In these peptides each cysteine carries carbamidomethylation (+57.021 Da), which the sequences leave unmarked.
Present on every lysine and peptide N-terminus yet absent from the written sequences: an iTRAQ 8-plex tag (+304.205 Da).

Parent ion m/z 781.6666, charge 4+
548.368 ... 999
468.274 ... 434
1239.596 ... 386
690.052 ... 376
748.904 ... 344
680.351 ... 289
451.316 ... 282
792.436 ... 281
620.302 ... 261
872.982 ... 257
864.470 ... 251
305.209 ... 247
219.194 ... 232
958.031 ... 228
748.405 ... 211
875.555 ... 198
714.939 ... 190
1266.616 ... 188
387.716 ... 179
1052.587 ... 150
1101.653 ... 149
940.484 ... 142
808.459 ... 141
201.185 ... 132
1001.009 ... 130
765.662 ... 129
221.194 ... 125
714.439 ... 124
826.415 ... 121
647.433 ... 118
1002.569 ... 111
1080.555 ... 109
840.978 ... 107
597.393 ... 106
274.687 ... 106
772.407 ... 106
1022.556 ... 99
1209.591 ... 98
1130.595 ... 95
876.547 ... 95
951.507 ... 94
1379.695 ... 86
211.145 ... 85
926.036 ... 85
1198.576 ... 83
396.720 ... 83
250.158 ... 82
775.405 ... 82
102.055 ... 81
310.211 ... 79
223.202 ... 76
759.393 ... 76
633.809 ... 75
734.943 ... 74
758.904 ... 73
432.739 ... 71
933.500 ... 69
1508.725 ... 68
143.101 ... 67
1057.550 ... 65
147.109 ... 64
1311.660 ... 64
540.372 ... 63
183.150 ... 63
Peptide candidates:
* YPDLASEEGLEM[Oxidation]M[Oxidation]QNKVPK, probability 0.99
Mods: oxidation on M12 and oxidation on M13 | Precursor error: -0.7 ppm | Backbone bonds with an ion: 15 of 18 | From protein: UDP-Glucose-Pyrophosphorylase/Phosphoglucomutase (UGP/PGM, B7GE51) | Observed mass: 3122.637 Da
Assigned peaks:
Imm-E: 102.055
y2^2: 274.687
whole tag: 305.209
y1: 451.316
b1: 468.274
y4^2: 540.372
y2: 548.368
y5^2: 597.393
y3: 647.433
b3: 680.351
y7^2: 734.943
precursor-64^4: 765.662
y8^2: 808.459
y9-64^2: 840.978
b5: 864.470
y9^2: 872.982
y11-64^2: 926.036
b6-18: 933.500
b6: 951.507
y11^2: 958.031
y12^2: 1022.556
b7: 1080.555
y14^2: 1130.595
b8: 1209.591
b9: 1266.616
b10: 1379.695
b11: 1508.725

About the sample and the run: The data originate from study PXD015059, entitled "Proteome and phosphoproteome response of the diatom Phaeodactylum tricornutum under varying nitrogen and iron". The sample was prepared from Phaeodactylum tricornutum. Sample conditions: material: cells. For digestion, trypsin was used. MS used: LTQ Orbitrap Velos.